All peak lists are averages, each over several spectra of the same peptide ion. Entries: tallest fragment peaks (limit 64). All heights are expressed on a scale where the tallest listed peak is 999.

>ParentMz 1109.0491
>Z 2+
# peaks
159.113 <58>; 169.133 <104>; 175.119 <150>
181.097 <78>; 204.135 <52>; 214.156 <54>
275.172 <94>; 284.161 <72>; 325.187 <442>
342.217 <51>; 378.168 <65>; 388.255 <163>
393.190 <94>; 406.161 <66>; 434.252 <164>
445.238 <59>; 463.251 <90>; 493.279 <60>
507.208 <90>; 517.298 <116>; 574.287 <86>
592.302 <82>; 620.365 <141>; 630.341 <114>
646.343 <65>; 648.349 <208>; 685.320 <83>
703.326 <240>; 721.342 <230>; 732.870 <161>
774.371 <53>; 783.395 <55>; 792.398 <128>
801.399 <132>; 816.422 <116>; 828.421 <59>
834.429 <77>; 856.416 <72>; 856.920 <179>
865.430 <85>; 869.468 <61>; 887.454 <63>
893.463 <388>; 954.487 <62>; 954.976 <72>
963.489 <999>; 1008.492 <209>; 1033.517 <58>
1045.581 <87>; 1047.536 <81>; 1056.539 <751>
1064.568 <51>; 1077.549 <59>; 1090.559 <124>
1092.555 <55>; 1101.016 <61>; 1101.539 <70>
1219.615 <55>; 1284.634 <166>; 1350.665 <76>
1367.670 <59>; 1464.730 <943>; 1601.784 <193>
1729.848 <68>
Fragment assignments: 175.12 y1 +R; 893.46 y7; 1008.49 y8 +D; 1284.63 y10 +YI; 284.16 b3 +SVP; 648.35 b6 +VQH; 1056.54 y17-H2O++; 493.28 b5-H2O; 630.34 b6-H2O; 159.11 a2; 325.19 int. PVQ
First choice: SVPVQHPM[Carbamidomethyl]YIDGQFVTWR [0.90]
Modified residues: carbamidomethylation on M8; Molecular formula: C102H149N27O27S; Monoisotopic mass: 2216.0837 Da; Explained intensity: 28%; Order taken from the database: S1-P3, V4-H6, P7-M8, Y9-I10, G12-W17

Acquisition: The specimen is from Escherichia coli. MS/MS fragmentation: HCD.